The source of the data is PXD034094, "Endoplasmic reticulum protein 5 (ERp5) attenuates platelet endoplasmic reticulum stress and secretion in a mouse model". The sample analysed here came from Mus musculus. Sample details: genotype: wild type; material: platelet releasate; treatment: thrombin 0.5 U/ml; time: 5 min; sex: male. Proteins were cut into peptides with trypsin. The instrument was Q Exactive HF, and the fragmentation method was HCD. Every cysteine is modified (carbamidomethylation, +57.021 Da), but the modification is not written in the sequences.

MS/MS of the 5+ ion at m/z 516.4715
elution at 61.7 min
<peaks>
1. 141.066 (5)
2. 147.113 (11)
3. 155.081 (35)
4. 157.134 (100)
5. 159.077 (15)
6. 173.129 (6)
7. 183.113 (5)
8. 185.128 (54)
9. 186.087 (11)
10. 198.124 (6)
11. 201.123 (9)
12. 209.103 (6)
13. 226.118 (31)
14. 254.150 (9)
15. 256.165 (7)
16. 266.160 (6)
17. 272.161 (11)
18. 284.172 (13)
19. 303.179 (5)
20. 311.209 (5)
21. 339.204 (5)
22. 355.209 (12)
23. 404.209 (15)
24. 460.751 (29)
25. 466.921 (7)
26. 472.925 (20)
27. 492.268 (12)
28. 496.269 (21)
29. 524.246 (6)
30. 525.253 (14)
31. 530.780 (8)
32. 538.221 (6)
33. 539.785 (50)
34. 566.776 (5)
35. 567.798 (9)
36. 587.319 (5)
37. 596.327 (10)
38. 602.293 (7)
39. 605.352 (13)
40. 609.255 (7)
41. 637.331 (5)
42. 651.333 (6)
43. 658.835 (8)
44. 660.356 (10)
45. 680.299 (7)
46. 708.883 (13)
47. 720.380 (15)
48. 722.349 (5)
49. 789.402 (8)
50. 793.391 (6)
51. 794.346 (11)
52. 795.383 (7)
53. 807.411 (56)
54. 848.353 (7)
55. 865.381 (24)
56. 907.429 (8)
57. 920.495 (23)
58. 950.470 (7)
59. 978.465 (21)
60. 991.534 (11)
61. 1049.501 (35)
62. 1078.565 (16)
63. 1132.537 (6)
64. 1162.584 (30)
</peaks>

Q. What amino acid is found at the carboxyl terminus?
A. Lysine, i.e. K.

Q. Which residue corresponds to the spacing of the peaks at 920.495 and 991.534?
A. A residue mass of 71.037, that of alanine (A), matches the observed gap of 71.039.

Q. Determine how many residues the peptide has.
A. Length: 26 residues.

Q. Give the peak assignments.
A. 141.066 SA-H2O internal; 147.113 y1; 155.081 PG internal; 157.134 a2; 159.077 SA internal; 173.129 LS-CO internal; 183.113 LS-H2O internal; 185.128 b2; 186.087 AN internal; 201.123 LS internal; 209.103 HA internal; 226.118 PGA internal; 254.150 ALS-H2O internal; 256.165 b3; 266.160 y2-H2O; 272.161 ALS internal; 284.172 y2; 303.179 y5++; 339.204 LPGA internal; 355.209 y3; 404.209 y7++; 460.751 y8++; 472.925 y14+++; 492.268 y4; 496.269 y9++; 525.253 b11++; 530.780 y10-H2O++; 539.785 y10++; 587.319 y11-H2O++; 596.327 y11++; 605.352 y5; 658.835 b14++; 660.356 y13++; 708.883 y14++; 720.380 y6; 789.402 y7-H2O; 807.411 y7; 920.495 y8; 991.534 y9; 1049.501 b11; 1078.565 y10; 1162.584 b12

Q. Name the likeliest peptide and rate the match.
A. ALANAAGHLDDLPGALSALSDLHAHK
Reliability: 0.99

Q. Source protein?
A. Alpha globin 1 (Hba-a1, Q91VB8), residues 66 to 91; it is shared, with other genes numbering 5.